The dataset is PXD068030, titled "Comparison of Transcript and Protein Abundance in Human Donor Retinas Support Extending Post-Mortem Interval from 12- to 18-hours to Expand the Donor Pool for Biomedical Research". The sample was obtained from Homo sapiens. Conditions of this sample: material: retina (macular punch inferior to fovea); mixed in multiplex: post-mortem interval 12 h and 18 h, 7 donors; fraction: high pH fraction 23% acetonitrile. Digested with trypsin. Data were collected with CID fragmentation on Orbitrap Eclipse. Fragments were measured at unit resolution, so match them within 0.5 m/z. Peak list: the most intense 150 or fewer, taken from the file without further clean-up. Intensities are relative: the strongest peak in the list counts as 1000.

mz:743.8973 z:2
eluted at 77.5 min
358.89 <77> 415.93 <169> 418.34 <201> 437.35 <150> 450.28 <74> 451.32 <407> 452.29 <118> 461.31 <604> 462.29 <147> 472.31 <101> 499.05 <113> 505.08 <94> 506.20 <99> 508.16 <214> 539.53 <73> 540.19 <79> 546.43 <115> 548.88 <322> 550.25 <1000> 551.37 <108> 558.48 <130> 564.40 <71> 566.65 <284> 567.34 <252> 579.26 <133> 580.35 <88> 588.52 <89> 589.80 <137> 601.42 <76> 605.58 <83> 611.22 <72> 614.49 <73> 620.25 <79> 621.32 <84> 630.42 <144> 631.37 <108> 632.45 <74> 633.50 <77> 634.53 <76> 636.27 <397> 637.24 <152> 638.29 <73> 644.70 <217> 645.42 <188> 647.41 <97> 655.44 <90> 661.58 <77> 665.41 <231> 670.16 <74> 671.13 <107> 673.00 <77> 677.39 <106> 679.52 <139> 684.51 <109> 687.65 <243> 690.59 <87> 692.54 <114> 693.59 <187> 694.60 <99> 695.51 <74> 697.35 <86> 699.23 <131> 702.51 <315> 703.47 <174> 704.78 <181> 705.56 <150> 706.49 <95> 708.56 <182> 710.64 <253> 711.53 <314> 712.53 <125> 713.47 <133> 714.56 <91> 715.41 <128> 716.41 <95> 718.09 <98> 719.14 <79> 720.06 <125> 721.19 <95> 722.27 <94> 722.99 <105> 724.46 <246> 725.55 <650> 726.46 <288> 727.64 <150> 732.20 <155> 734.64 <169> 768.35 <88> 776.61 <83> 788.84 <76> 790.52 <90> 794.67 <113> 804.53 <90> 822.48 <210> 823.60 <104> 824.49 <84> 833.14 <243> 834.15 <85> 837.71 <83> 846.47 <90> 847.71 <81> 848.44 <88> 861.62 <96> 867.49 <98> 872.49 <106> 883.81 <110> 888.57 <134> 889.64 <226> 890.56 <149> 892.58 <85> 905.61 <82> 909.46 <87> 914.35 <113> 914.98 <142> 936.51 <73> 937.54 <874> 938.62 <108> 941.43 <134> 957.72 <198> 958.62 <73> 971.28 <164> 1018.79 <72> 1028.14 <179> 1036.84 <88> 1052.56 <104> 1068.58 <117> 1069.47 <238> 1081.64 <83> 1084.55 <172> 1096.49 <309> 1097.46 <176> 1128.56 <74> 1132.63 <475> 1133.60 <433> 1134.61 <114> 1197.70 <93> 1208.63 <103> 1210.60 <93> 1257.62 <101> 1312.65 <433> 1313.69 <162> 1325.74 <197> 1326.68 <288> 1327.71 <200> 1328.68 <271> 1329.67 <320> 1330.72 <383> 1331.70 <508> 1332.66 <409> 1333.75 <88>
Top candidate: [+304.2071]-LQFEDFIDR
How sure: confident
Other possibilities: none found
PTMs: a TMTpro tag on the N-terminus; Formula: C62[13C]7H104N14[15N]2O20; Calculated monoisotopic mass: 1485.7788 Da; Precursor error: +0.8 ppm; Explained intensity: 18%; Bond coverage: 8 of 8; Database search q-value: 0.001; Protein match: TIMELESS-interacting protein (TIPIN, Q9BVW5); Observed mass: 1485.780 Da; Residues the ladder does not order: none
Interpreted peaks:
  418.34 b1
  546.43 b2
  550.25 y4
  551.37 y4 isotope
  665.41 a3 or y5
  693.59 b3
  694.60 b3 isotope
  822.48 b4
  823.60 b4 isotope
  937.54 b5
  938.62 b5 isotope
  941.43 y7
  1069.47 y8
  1084.55 b6
  1197.70 b7
  1312.65 b8
  1313.69 b8 isotope